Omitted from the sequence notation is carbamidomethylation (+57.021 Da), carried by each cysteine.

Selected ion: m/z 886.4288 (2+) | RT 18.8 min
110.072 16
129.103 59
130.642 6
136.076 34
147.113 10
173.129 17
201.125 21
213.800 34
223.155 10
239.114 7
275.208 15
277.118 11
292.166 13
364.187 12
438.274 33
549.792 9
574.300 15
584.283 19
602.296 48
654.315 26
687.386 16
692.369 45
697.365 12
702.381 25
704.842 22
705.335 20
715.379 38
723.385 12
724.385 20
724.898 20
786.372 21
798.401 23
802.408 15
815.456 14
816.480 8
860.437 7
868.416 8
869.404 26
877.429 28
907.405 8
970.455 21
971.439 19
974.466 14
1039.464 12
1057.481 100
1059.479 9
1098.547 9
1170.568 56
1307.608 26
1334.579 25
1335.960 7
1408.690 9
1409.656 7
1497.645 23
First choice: SLYTHISGDTSGDYKK (99%)
Formula: C77H118N20O28
Mass error: +0.3 ppm
Explained intensity: 71%
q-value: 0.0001
From protein: Annexin (anxa11b, A0A8M1PC84)
Residues: 460-475
Species: Danio rerio
Precursor neutral mass: 1770.843 Da
Order not fixed by the main ion series: S1-L2, G8-D9, S11-D13
Assigned peaks: y1 at 147.11, y2 at 275.21, y3 at 438.27, y6 at 697.37, y7 at 798.40, y9 at 970.46, y10 at 1057.48, y11 at 1170.57, y12 at 1307.61, y12^2+ at 654.32, y13 at 1408.69, y13^2+ at 704.84, y14^2+ at 786.37, b2 at 201.13, b3 at 364.19, b5 at 602.30, b6 at 715.38, b7 at 802.41, b9 at 974.47, b13 at 1334.58, b14 at 1497.65, y1-H2O at 129.10, y10-H2O at 1039.46, b5-H2O at 584.28, a2 at 173.13, a5 at 574.30, a6 at 687.39, p-H2O^2+ at 877.43, int(TH) at 239.11, int(YK) at 292.17, imm H at 110.07, imm Y at 136.08

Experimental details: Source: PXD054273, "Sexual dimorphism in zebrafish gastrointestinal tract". Sample organism: Danio rerio. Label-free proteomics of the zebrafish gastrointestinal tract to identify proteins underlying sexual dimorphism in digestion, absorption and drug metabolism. The sample: material: gastrointestinal tract. Digested with trypsin. Setup: Q Exactive HF, HCD.